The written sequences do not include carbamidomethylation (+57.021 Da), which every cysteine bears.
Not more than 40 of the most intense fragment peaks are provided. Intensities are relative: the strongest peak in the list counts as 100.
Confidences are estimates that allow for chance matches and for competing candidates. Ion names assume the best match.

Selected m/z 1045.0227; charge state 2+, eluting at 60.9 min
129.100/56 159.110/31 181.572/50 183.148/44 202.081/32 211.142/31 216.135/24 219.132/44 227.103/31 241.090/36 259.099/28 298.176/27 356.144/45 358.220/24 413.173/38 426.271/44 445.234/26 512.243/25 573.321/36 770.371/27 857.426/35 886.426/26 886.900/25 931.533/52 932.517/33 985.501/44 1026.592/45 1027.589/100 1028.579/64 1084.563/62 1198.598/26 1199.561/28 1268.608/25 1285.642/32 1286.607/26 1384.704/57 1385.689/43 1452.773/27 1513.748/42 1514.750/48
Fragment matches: b10+ 1084.56; b13+ 1384.70; b14+ isotope 1514.75; int PEE 356.14; b4+ 426.27; b9+ 985.50; y2+ 219.13; b14+ 1513.75; b12+ 1285.64; int SPI 298.18; b17++ 886.43; b11+ 1198.60; b12-NH3+ 1268.61; b2+ 216.14
Peptide call: KSPIFGPEEVNSVEGNSVSI (confidence 0.99)
PTMs: none
Intensity explained: 35%
Backbone bonds with an ion: 10 of 19
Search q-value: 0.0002
Source protein: Polymeric immunoglobulin receptor (PIGR, P01833)
Protein positions: 19-38
Protein's organism: Homo sapiens
Neutral mass: 2088.031 Da

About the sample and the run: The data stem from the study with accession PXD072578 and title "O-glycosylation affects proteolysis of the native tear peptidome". Source organism: Homo sapiens. Endogenous (native) tear fluid peptides were profiled to characterise circulating O-glycopeptides and how O-glycan proximity affects proteolytic cleavage. Tear fluid from two individual donors and one pooled sample was analysed label-free without enzymatic digestion. Sample conditions: material: tear fluid; extract: endogenous peptides (10 kDa filtrate). The spectra come from peptides that were not subjected to protease digestion. MS/MS on Orbitrap Eclipse, fragmentation by HCD.